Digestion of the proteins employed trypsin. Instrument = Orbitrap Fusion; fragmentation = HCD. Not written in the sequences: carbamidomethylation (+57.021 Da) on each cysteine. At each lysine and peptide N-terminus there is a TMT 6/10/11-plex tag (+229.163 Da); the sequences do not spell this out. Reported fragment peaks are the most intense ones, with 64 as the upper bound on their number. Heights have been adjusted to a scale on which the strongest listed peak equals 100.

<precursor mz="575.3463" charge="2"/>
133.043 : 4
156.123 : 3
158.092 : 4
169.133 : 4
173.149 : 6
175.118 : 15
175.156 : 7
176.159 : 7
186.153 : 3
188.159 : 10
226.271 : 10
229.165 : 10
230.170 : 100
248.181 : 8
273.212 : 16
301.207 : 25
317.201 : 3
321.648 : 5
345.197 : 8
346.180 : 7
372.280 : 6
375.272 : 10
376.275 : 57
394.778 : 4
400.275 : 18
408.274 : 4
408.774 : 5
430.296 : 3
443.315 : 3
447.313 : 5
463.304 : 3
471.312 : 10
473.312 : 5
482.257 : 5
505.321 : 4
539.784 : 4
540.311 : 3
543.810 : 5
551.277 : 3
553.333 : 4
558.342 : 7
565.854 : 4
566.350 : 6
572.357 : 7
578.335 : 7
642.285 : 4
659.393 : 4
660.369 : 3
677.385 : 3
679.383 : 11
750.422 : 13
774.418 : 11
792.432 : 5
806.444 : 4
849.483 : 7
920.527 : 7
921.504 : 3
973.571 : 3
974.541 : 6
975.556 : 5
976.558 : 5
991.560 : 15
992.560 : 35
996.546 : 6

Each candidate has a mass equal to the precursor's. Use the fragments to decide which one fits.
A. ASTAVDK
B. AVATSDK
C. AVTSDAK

Which one? B, AVATSDK. The matched b and y ions number 5 for A, 11 for B and 7 for C.

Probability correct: 99%
Fragment matches: {"cleaved tag": 230.17, "a1": 273.21, "b1": 301.21, "a2": 372.28, "y1": 376.28, "b2": 400.28, "a3": 443.32, "b3": 471.31, "b4": 572.36, "y3": 578.34, "b5": 659.39, "y4": 679.38, "y5": 750.42, "b6": 774.42, "y6": 849.48}